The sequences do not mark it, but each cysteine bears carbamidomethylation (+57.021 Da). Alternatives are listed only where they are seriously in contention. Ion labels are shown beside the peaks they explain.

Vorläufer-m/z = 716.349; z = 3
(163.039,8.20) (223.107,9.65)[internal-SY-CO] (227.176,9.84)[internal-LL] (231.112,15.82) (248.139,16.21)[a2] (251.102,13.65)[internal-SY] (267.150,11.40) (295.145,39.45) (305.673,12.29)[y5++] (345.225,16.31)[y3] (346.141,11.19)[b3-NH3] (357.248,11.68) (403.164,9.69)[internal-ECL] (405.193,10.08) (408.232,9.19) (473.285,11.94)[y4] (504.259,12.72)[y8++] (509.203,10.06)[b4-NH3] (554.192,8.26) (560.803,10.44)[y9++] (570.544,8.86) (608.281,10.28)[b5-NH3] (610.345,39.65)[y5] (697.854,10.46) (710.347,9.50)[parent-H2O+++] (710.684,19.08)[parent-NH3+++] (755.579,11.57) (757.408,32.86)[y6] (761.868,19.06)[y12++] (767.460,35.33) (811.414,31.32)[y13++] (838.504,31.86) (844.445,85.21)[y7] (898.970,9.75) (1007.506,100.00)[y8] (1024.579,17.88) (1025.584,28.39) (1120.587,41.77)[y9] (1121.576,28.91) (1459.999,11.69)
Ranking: {"QFSYVECLLYSFHQLGR": "secure"}
PTMs: only the fixed ones | Theoretical neutral mass: 2146.0306 Da | Matched intensity: 63% | Observed mass: 2146.025 Da | Residues the ladder does not order: Q1-Y4, E6-L8, L15-R17

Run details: The sample was obtained from Homo sapiens. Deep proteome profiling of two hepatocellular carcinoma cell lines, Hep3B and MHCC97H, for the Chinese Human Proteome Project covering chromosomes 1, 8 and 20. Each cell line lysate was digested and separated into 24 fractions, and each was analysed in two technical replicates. Sample conditions: run type: fraction series; strain: Hep3B; material: cells; health: hepatocellular carcinoma; method: Q Exactive, data-dependent LC-MS/MS; fraction: fraction 22. The fragmentation method was HCD.